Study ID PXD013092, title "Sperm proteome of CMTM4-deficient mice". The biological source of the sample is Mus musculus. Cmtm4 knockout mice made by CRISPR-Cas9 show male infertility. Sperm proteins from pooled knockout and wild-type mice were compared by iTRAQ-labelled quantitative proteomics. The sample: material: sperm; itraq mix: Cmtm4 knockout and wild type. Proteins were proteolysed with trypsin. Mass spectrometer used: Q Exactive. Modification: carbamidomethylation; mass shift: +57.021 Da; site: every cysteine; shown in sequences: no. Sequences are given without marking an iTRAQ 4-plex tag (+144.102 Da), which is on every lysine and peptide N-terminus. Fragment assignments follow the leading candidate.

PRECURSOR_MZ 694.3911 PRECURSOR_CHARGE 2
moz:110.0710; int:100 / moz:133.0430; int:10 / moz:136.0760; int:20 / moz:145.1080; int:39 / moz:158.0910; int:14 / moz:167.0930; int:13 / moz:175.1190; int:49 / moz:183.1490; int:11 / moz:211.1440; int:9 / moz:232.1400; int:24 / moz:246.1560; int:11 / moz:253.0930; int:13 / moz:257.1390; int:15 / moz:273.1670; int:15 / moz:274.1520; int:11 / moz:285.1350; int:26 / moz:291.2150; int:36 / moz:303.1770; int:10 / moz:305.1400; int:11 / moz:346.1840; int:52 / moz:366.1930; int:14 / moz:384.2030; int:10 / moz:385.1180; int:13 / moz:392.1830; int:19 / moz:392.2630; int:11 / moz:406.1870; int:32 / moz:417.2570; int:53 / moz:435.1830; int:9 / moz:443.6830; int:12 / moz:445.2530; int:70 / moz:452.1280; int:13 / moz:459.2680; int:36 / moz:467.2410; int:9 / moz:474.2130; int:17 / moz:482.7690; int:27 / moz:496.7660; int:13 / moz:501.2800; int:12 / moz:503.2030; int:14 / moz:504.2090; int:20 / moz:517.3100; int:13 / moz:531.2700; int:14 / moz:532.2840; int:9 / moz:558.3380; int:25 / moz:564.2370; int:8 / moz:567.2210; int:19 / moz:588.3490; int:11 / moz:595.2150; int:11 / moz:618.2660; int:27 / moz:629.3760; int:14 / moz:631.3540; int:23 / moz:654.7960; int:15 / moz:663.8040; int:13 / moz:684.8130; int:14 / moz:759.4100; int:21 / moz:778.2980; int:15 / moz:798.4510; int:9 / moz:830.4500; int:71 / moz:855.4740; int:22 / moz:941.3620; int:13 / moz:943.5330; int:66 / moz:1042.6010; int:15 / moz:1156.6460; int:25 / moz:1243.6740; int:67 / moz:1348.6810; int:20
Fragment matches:
y1 175.1190
y3 303.1770
y6 631.3540
y7 759.4100
y8 830.4500
y9 943.5330
y10 1042.6010
b1 232.1400
b2 346.1840
b3 445.2530
b4 558.3380
b5 629.3760
b10 1156.6460
y1-NH3 158.0910
a3 417.2570
cleaved tag 145.1080
Possible peptides:
1. SNVLAQSIQAGR | high, 99%
Precursor mass error: -1.8 ppm
Intensity explained: 39%
Bonds covered: 9 of 11
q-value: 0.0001
Species: Mus musculus
Termini: one end was not made by the enzyme
Stretches of unproven order: S7-Q9